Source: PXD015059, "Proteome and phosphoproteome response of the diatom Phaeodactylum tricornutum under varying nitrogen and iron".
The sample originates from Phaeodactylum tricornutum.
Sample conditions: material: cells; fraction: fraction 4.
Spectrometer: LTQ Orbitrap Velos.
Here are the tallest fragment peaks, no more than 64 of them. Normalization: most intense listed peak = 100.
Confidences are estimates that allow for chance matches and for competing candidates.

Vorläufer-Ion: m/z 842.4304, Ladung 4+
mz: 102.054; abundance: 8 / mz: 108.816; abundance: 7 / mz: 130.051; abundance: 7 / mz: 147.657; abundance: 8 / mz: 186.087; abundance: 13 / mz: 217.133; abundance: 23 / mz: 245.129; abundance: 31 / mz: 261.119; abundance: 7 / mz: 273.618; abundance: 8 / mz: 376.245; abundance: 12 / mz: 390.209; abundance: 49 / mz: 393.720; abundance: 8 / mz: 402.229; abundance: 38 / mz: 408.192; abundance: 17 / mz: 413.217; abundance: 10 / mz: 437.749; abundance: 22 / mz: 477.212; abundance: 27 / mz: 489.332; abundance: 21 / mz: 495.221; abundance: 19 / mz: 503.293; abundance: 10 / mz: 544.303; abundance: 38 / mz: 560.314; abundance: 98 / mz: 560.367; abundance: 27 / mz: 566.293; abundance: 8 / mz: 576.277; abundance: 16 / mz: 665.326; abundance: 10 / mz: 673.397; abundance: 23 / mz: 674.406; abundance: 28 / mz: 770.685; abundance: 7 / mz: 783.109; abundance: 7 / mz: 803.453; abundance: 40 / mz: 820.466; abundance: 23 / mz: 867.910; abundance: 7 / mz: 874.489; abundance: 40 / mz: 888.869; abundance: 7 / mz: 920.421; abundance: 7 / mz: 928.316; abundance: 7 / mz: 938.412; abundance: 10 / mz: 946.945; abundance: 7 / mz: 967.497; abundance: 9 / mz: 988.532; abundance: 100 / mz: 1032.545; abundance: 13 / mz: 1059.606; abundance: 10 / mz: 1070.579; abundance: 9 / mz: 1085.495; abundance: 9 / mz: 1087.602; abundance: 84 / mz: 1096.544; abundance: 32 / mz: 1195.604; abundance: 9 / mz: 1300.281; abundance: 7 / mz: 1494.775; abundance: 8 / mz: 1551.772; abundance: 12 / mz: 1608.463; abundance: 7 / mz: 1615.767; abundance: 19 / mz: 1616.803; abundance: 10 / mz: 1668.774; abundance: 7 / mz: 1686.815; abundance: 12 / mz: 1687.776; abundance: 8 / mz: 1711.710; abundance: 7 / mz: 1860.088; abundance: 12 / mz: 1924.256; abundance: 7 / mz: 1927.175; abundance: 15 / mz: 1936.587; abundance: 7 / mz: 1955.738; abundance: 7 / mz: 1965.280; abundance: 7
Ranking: {"(itraq8)-AIANEANVPFYSVAGSEFVEM(ox)FIGIGASR": 0.99}
Modifications: an iTRAQ 8-plex tag on the N-terminus and oxidation on M21 | Calculated mass: 3365.6909 Da | Error: +0.5 ppm | Share of listed intensity explained: 70% | Neutral mass: 3365.692 Da
Labelled peaks: b(7) at 988.53 | y(6) at 560.31 | b(8) at 1087.60 | y(4) at 390.21 | b(5) at 803.45 | b(6) at 874.49 | y(8)-NH3²⁺ at 402.23 | y(10) at 1096.54 | y(2)-NH3 at 245.13 | b(4) at 674.41 | b(3) at 560.37 | y(7) at 673.40 | y(8) at 820.47 | b(2) at 489.33 | y(15) at 1615.77 | PFYS internal at 495.22 | PFY internal at 408.19 | AN internal at 186.09 | y(10)-CH4SO at 1032.55 | b(1) at 376.25 | y(16) at 1686.82 | y(15)-CH4SO at 1551.77 | PFYSVA internal at 665.33 | a(8) at 1059.61 | y(5) at 503.29 | y(11) at 1195.60 | b(8)-NH3 at 1070.58 | y(9) at 967.50 | imm(E) at 102.05 | b(11) at 1494.78 | y(16)-H2O at 1668.77